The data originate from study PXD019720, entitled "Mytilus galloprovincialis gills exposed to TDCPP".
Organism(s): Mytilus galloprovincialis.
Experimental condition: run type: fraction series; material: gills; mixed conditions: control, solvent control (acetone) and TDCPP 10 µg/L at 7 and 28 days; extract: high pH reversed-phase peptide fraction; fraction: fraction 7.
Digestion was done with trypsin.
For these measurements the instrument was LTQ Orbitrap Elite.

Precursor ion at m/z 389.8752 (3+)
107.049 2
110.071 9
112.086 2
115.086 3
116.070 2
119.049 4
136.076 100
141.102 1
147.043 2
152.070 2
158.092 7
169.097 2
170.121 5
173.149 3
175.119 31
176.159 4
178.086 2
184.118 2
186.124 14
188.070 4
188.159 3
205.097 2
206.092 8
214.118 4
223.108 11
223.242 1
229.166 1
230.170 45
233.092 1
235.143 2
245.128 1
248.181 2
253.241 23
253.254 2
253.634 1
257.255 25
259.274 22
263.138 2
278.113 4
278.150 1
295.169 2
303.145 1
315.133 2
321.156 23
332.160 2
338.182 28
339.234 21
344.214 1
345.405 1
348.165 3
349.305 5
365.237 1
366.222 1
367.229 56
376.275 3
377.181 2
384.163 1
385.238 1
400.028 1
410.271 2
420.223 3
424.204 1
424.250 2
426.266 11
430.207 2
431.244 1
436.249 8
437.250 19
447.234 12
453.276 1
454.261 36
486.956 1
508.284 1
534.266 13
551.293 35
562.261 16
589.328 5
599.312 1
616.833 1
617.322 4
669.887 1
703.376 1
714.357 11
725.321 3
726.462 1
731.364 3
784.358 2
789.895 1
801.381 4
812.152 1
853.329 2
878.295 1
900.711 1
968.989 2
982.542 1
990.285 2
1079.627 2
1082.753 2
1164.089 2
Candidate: (tmt)-HSYNVYR [very high]
Elemental formula: C50[13C]4H79N14[15N]O14
Matched intensity: 69%
Bond coverage: 6 of 6
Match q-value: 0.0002
Residues whose order the peaks leave open: none
Peaks accounted for:
175.119	y1 +R
338.182	y2 +Y
437.250	y3 +V
551.293	y4 +N
714.357	y5 +Y
801.381	y6 +S
367.229	b1 +(tmt)-H
184.118	b1++
454.261	b2 +S
617.322	b3 +Y
731.364	b4 +N
158.092	y1-NH3
321.156	y2-NH3
420.223	y3-NH3
534.266	y4-NH3
784.358	y6-NH3
436.249	b2-H2O
599.312	b3-H2O
339.234	a1
426.266	a2
589.328	a3
703.376	a4
186.124	int. NV-CO
214.118	int. NV
235.143	int. VY-CO
263.138	int. VY
278.113	int. YN
377.181	int. YNV
110.071	imm H
112.086	imm R-NH3
136.076	imm Y
230.170	cleaved tag